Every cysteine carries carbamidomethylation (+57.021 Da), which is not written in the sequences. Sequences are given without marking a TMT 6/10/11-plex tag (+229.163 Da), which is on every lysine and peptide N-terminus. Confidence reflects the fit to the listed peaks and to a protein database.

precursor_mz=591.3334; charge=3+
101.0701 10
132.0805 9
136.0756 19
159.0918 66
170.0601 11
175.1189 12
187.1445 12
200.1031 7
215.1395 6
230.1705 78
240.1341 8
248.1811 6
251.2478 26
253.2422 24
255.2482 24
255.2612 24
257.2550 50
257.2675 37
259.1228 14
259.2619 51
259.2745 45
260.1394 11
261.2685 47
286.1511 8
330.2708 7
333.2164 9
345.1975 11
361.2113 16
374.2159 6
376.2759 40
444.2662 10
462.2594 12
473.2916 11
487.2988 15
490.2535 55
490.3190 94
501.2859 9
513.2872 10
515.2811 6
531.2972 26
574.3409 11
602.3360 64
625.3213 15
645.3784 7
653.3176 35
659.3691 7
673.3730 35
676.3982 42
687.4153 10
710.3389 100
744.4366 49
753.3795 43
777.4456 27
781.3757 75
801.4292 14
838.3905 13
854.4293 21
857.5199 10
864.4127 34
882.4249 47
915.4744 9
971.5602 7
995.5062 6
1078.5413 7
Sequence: DVSAAQNIGSILAQR - 99%
Calculated monoisotopic mass: 1770.9791 Da | Error: -0.4 ppm | Bonds covered: 12 of 14 | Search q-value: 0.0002 | Protein match: Large ribosomal subunit protein uL18m (MGAL_10B075099, A0A8B6GMA9) | Location: 119-133 | Organism: Mytilus galloprovincialis | Residues whose order the peaks leave open: S10-I11, A13-Q14
Identified fragments: Q immonium 101.0701, y1 175.1189, intact tag 230.1705, y2-NH3 286.1511, b1 345.1975, y3 374.2159, b2 444.2662, y4 487.2988, b3-H2O 513.2872, b3 531.2972, a4 574.3409, b4 602.3360, a5 645.3784, b5 673.3730, y6 687.4153, y7 744.4366, b6 801.4292, y8 857.5199, b7 915.4744, y9 971.5602
Further peaks fit a co-eluting peptide: MEYGATLTWNK (3+), giving y1 376.2759, b2 490.2535, y2 490.3190, b3 653.3176, y3 676.3982, b4 710.3389, y4 777.4456, b5 781.3757, b6 882.4249, b7 995.5062

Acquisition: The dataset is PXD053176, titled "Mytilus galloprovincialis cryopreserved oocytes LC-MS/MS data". Sample from Mytilus galloprovincialis. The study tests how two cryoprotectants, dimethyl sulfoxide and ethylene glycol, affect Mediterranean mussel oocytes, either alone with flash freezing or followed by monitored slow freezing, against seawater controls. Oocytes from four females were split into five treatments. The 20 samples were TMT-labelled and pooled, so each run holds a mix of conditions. Experimental condition: material: oocytes; multiplexed conditions: seawater control, DMSO 1.5 M, ethylene glycol 1.5 M, each cryoprotectant with flash freezing or monitored slow freezing; fraction: 6. Proteolytic enzyme: trypsin. The spectra were recorded on LTQ Orbitrap Elite.